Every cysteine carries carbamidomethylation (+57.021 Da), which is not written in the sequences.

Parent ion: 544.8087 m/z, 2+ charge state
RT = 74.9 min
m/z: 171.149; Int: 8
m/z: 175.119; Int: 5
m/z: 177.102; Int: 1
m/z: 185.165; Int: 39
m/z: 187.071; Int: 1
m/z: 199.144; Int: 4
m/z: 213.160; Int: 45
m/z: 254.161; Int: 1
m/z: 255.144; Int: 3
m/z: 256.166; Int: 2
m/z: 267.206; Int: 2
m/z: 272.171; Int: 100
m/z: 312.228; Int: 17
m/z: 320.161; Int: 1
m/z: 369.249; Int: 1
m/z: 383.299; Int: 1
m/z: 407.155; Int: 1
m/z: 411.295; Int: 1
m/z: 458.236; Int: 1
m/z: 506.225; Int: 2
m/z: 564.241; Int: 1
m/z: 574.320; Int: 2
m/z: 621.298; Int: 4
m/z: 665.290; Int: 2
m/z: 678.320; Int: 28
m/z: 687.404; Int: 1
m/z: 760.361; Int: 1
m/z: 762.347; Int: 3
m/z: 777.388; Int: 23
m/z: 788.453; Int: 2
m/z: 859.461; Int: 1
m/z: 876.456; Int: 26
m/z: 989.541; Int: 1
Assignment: VIVVGYADPR
How sure: 99%
Mods: none | Elemental formula: C50H81N13O14 | Precursor error: +0.2 ppm | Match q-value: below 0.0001 | From protein: Peptidoglycan associated lipoprotein (pal, O67903) | Neutral mass: 1087.603 Da | Residues the ladder does not order: A7-D8
Assigned peaks:
175.12  y1
272.17  y2
458.24  y4
621.30  y5
678.32  y6
777.39  y7
876.46  y8
989.54  y9
213.16  b2
312.23  b3
411.30  b4
254.16  y2-18
255.14  y2-17
760.36  y7-17
185.17  a2
383.30  a4
171.15  int(VV-28)
187.07  int(AD)
199.14  int(VV)
256.17  int(VVG)
320.16  int(VGY)
369.25  int(IVVG)
407.16  int(GYAD)

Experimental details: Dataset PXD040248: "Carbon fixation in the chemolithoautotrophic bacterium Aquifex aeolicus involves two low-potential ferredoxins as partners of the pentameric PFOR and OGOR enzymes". Sample species: Aquifex aeolicus. The sample: strain: VF5; material: cells; medium: SME mineral medium with thiosulfate under H2/CO2; time: late exponential phase; extract: total protein extract (5% SDS), S-Trap digestion. Digestion enzyme: trypsin. Mass spectrometer Q Exactive, fragmentation HCD.